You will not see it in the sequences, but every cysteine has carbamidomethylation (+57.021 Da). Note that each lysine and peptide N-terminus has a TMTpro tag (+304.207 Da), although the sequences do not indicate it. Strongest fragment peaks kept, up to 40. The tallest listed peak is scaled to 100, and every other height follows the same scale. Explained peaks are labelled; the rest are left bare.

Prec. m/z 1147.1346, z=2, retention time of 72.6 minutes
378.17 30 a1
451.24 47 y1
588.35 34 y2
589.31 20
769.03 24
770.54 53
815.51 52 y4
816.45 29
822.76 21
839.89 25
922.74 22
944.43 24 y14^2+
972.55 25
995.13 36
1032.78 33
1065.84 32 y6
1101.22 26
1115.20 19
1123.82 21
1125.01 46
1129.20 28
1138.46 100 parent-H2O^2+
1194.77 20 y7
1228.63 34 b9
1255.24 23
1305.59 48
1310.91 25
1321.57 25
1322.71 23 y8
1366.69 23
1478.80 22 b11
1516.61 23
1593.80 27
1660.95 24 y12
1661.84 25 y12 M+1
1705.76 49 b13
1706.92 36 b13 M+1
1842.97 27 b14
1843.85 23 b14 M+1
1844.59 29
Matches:
- TVQGSGHQEHINIHK | very strong, 99%
Modifications: only the fixed ones; Molecular formula: C87[13C]14H163N27[15N]4O29; Error: -1.6 ppm; Share of listed intensity explained: 48%; Bond coverage: 8 of 14; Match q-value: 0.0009; Protein: Src substrate cortactin (CTTN, Q14247); Organism: Homo sapiens; Residues whose order the peaks leave open: V2-Q3, G4-H7, H10-I11, N12-I13

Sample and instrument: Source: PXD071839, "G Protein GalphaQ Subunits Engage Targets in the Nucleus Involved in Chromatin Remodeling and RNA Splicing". Species of origin: Homo sapiens. Conditions of this sample: strain: HEK293A; material: cells; extract: streptavidin pulldown of biotinylated proteins; multiplexed conditions: Galphaq(Q209L)-TurboID, Galphaq(wild type)-TurboID, TurboID-CaaX control. Digest: trypsin. Which instrument and fragmentation? Orbitrap Fusion and CID. Fragment m/z values are accurate only to about 0.5.